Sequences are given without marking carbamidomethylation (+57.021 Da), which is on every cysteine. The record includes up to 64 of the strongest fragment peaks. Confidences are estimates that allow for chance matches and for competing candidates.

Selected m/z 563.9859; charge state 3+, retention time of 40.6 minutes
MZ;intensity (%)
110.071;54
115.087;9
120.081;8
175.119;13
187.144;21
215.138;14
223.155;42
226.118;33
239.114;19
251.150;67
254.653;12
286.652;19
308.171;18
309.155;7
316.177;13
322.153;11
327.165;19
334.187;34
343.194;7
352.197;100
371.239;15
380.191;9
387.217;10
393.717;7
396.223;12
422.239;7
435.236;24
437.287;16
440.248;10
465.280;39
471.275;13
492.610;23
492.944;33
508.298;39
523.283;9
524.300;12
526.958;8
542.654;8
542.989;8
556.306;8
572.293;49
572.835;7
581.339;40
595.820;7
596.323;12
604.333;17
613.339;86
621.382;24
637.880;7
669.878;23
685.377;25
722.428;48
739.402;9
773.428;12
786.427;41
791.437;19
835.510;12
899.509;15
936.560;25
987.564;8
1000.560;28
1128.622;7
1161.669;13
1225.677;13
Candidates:
- LTHLPQTLTIHLM[Oxidation]R (near certain, 99%)
PTMs: oxidation on M13; Molecular formula: C75H128N22O20S; Precursor error: -2.2 ppm; From protein: Ubl carboxyl-terminal hydrolase 18 (USP18, Q9UMW8); Residues: 245-258
Peak labels: 175.12 -> y1; 322.15 -> y2; 435.24 -> y3; 572.29 -> y4; 286.65 -> y4^2; 685.38 -> y5; 343.19 -> y5^2; 786.43 -> y6; 393.72 -> y6^2; 899.51 -> y7; 1000.56 -> y8; 1128.62 -> y9; 1225.68 -> y10; 613.34 -> y10^2; 669.88 -> y11^2; 492.61 -> y12^3; 215.14 -> b2; 352.20 -> b3; 465.28 -> b4; 791.44 -> b7; 396.22 -> b7^2; 371.24 -> y3-CH4SO; 508.30 -> y4-CH4SO; 254.65 -> y4-CH4SO^2; 621.38 -> y5-CH4SO; 722.43 -> y6-CH4SO; 835.51 -> y7-CH4SO; 936.56 -> y8-CH4SO; 1161.67 -> y10-CH4SO; 581.34 -> y10-CH4SO^2; 604.33 -> y10-H2O^2; 637.88 -> y11-CH4SO^2; 334.19 -> b3-H2O; 773.43 -> b7-H2O; 387.22 -> b7-H2O^2; 987.56 -> b9-H2O; 187.14 -> a2; 437.29 -> a4; 542.65 -> precursor-CH4SO^3; 223.16 -> internal HL-CO; 226.12 -> internal PQ; 239.11 -> internal TH; 251.15 -> internal HL; 309.16 -> internal PQT-H2O; 327.17 -> internal PQT; 440.25 -> internal LPQT; 110.07 -> immonium H; 492.94 -> y12^3 13C; 542.99 -> precursor-CH4SO^3 13C

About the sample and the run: The sample comes from Homo sapiens. The peptides result from digestion with trypsin. These are HCD spectra.